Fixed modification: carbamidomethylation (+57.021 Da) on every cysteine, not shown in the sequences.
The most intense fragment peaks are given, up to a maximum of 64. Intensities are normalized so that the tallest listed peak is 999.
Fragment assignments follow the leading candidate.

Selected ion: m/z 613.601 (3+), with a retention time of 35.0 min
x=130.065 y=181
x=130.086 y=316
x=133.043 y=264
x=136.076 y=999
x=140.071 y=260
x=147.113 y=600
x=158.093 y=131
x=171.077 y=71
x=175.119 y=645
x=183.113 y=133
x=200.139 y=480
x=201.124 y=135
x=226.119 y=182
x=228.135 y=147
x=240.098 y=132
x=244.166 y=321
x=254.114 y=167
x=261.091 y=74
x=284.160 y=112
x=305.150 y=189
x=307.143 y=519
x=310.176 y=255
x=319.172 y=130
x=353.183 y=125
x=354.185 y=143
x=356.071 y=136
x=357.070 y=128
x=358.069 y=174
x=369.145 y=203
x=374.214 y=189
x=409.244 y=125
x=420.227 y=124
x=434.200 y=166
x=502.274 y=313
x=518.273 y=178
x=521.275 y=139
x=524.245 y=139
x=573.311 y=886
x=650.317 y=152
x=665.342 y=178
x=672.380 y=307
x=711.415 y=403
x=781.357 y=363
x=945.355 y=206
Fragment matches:
147.113 → y1 +K
307.143 → y2 +C
420.227 → y3 +L
521.275 → y4 +T
650.317 → y5 +E
781.357 → y6 +M
945.355 → b8
130.086 → y1-NH3
226.119 → b2-NH3
133.043 → immonium C(cam)
Hits:
- NKNEDDNDIMETLCK, probability 0.99
Intensity explained: 26%
Protein match: Secreted frizzled-related protein 2 (SFRP2, A0A9L0T1H4)
Position in protein: 176-190
Neutral mass: 1837.781 Da

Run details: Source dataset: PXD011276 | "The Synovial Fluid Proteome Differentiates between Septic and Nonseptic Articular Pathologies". Species: Equus caballus. Sample details: material: synovial fluid; health: osteoarthritis; extract: ProteoMiner low-abundance protein enrichment, on-bead tryptic digest. Proteins were proteolysed with trypsin. Analysis was carried out on Q Exactive.